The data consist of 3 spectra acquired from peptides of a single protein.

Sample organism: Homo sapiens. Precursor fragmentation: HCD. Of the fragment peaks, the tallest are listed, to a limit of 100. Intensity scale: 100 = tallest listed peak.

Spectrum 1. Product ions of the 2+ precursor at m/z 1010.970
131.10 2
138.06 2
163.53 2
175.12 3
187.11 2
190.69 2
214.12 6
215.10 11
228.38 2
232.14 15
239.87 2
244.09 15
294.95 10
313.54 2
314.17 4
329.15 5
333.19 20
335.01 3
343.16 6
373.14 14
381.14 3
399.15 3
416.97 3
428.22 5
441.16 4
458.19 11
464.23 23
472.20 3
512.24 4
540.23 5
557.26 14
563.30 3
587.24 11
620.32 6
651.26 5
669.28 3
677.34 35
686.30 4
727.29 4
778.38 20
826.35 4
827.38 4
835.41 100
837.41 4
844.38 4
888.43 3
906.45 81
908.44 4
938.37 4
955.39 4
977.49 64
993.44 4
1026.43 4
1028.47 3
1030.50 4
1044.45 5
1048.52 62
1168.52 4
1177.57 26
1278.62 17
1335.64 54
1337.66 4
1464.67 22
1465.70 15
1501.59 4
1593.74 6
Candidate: VDVNEEGTEAAAGTGGVMTGR
Confidence: 99%
Competing matches: nothing close
Peak assignments: 175.12 -> y1, 232.14 -> y2, 333.19 -> y3, 464.23 -> y4, 563.30 -> y5, 620.32 -> y6, 677.34 -> y7, 778.38 -> y8, 835.41 -> y9, 906.45 -> y10, 977.49 -> y11, 1048.52 -> y12, 1177.57 -> y13, 1278.62 -> y14, 1335.64 -> y15, 1464.67 -> y16, 1593.74 -> y17, 215.10 -> b2, 314.17 -> b3, 428.22 -> b4, 557.26 -> b5, 686.30 -> b6, 844.38 -> b8, 1044.45 -> b10, 888.43 -> y10-H2O, 1030.50 -> y12-H2O, 540.23 -> b5-NH3, 669.28 -> b6-NH3, 826.35 -> b8-H2O, 1026.43 -> b10-H2O, 1168.52 -> b12-H2O, 187.11 -> a2, 214.12 -> internal VN, 244.09 -> internal NE, 329.15 -> internal DVN, 343.16 -> internal VNE, 373.14 -> internal NEE, 458.19 -> internal DVNE, 472.20 -> internal VNEE

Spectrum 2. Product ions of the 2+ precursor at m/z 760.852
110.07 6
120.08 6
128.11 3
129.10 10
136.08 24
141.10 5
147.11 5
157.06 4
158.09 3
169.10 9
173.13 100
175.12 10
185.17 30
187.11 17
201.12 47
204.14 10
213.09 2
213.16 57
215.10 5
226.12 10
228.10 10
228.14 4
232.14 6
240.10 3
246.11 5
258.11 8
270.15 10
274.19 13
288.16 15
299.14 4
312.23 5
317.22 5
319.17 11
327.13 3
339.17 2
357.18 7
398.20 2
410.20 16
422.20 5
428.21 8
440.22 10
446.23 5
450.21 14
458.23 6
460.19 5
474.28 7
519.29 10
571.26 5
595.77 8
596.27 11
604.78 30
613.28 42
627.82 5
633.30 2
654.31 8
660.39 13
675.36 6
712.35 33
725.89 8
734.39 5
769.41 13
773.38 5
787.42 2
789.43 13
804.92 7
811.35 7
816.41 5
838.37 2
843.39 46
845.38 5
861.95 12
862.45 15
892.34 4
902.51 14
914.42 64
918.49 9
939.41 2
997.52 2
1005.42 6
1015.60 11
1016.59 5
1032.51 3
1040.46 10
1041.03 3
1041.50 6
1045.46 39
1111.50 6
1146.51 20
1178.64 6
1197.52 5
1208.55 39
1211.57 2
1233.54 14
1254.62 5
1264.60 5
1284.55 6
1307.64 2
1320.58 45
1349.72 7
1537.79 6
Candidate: SISSTMAMVYMGSR
Confidence: 99%
Competing matches: nothing close
Peak assignments: 175.12 -> y1, 319.17 -> y3, 450.21 -> y4, 613.28 -> y5, 712.35 -> y6, 843.39 -> y7, 914.42 -> y8, 1045.46 -> y9, 1146.51 -> y10, 1233.54 -> y11, 1320.58 -> y12, 201.12 -> b2, 288.16 -> b3, 158.09 -> y1-NH3, 270.15 -> b3-H2O, 357.18 -> b4-H2O, 458.23 -> b5-H2O, 173.13 -> a2, 136.08 -> imm Y

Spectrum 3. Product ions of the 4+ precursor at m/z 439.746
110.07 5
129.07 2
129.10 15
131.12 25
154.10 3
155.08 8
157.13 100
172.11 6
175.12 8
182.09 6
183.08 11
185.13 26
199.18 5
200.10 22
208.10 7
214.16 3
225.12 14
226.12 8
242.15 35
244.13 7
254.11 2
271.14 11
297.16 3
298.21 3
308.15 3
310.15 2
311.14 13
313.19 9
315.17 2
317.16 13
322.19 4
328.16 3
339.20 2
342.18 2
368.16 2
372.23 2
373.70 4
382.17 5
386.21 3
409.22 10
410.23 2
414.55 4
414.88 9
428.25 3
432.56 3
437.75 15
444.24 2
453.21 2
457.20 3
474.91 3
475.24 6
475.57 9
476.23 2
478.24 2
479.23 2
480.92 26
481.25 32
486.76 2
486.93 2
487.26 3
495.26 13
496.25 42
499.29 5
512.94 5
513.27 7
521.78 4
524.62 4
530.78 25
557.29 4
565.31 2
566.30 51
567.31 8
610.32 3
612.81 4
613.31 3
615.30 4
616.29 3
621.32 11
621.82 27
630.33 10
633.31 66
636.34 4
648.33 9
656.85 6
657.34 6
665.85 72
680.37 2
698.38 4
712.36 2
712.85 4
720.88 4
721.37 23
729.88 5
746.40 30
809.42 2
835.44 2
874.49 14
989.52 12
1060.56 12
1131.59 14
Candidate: AILQAQAADKIHSSFR
Confidence: 99%
Competing matches: nothing close
Peak assignments: 175.12 -> y1, 322.19 -> y2, 409.22 -> y3, 496.25 -> y4, 633.31 -> y5, 317.16 -> y5^2, 746.40 -> y6, 373.70 -> y6^2, 874.49 -> y7, 437.75 -> y7^2, 989.52 -> y8, 495.26 -> y8^2, 1060.56 -> y9, 530.78 -> y9^2, 1131.59 -> y10, 566.30 -> y10^2, 630.33 -> y11^2, 665.85 -> y12^2, 444.24 -> y12^3, 729.88 -> y13^2, 486.93 -> y13^3, 524.62 -> y14^3, 185.13 -> b2, 298.21 -> b3, 478.24 -> y4-H2O, 479.23 -> y4-NH3, 615.30 -> y5-H2O, 308.15 -> y5-H2O^2, 521.78 -> y9-H2O^2, 557.29 -> y10-H2O^2, 621.32 -> y11-H2O^2, 621.82 -> y11-NH3^2, 656.85 -> y12-H2O^2, 720.88 -> y13-H2O^2, 721.37 -> y13-NH3^2, 157.13 -> a2, 172.11 -> internal QA-CO, 200.10 -> internal QA, 214.16 -> internal LQ-CO, 242.15 -> internal LQ, 244.13 -> internal DK, 271.14 -> internal AQA, 313.19 -> internal LQA, 315.17 -> internal ADK, 328.16 -> internal QAQ, 342.18 -> internal AQAA, 428.25 -> internal ADKI, 110.07 -> imm H, 487.26 -> y13^3 M+1, 657.34 -> y12-H2O^2 M+1

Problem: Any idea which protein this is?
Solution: Plasminogen activator inhibitor 2 (SERPINB2, P05120).

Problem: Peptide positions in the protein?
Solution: SISSTMAMVYMGSR (34-47), AILQAQAADKIHSSFR (93-108), VDVNEEGTEAAAGTGGVMTGR (360-380).

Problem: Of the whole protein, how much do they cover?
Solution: 51 of its 415 residues (12%).